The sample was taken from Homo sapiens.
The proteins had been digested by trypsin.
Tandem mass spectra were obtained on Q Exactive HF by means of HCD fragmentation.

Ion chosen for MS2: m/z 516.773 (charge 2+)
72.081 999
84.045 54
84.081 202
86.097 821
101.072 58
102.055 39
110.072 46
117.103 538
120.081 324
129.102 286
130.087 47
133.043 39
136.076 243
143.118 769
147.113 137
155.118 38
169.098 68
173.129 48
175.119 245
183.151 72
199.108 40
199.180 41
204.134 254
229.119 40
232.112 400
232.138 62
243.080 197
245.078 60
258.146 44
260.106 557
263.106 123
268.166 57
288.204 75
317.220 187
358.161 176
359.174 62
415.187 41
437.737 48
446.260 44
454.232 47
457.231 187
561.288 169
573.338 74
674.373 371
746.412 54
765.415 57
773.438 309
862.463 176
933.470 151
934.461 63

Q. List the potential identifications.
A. VC(cam)VIDEIGK (confidence 0.99)

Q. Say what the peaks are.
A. V immonium (72.081); E-H2O immonium (84.045); K-NH3 immonium (84.081); L/I immonium (86.097); E immonium (102.055); y1-H2O (129.102); y1-NH3 (130.087); C(cam) immonium (133.043); y1 (147.113); y2 (204.134); internal ID (229.119); a2 (232.112); internal DE (245.078); b2 (260.106); y3 (317.220); internal IDE (358.161); b3 (359.174); y4 (446.260); internal VIDE (457.231); y5 (561.288); y6 (674.373); y7 (773.438); y8 (933.470)